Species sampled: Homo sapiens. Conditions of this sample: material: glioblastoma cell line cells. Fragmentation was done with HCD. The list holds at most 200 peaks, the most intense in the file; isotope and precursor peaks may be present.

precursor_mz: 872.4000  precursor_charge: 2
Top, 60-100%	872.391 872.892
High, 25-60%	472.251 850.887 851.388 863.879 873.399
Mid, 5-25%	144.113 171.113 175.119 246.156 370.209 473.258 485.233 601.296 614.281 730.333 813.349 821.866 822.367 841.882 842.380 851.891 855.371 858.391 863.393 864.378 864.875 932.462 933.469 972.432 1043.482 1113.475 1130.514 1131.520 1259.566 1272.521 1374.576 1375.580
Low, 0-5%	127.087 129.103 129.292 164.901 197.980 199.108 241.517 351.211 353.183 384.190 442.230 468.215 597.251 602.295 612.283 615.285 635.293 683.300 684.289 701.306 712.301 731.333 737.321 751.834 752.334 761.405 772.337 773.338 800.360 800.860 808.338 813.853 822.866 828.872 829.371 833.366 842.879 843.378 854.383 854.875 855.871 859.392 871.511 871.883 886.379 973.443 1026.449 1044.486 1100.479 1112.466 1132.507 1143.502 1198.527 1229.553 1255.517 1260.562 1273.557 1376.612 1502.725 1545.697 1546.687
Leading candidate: (+43.01)-TPKDESANQEEPEAR
Estimated probability: 99%
Modified residues: carbamylation on the N-terminus | Formula: C69H110N22O31 | Calculated mass: 1742.7707 Da | Explained intensity: 67% | Bonds covered: 13 of 14 | Protein: Vasodilator-stimulated phosphoprotein (VASP, P50552) | Protein positions: 284-298
Ion assignments:
- y1+, 175.119
- y2+, 246.156
- b3-NH3+, 353.183
- b3+, 370.209
- b4-NH3+, 468.215
- y4+, 472.251
- y4+ iso1, 473.258
- b4+, 485.233
- b5-NH3+, 597.251
- y5+, 601.296
- y5+ iso1, 602.295
- b5+, 614.281
- b5+ iso1, 615.285
- b6-H2O+, 683.300
- b6-NH3+, 684.289
- b6+, 701.306
- y6+, 730.333
- y6+ iso1, 731.333
- y13++, 751.834
- y13++ iso1, 752.334
- b7+, 772.337
- y14++, 800.360
- y14++ iso1, 800.860
- y7+, 858.391
- y7+ iso1, 859.392
- prec-H2O++, 863.393
- prec-NH3++, 863.879
- prec-NH3++ iso1, 864.378
- prec-NH3++ iso2, 864.875
- prec++, 872.391
- prec++ iso1, 872.892
- prec++ iso2, 873.399
- b8+, 886.379
- y8+, 972.432
- y8+ iso1, 973.443
- y9-NH3+, 1026.449
- y9+, 1043.482
- y9+ iso1, 1044.486
- y10-NH3+, 1113.475
- y10+, 1130.514
- y10+ iso1, 1131.520
- b10+, 1143.502
- b11-NH3+, 1255.517
- y11+, 1259.566
- y11+ iso1, 1260.562
- b11+, 1272.521
- y12+, 1374.576
- y12+ iso1, 1375.580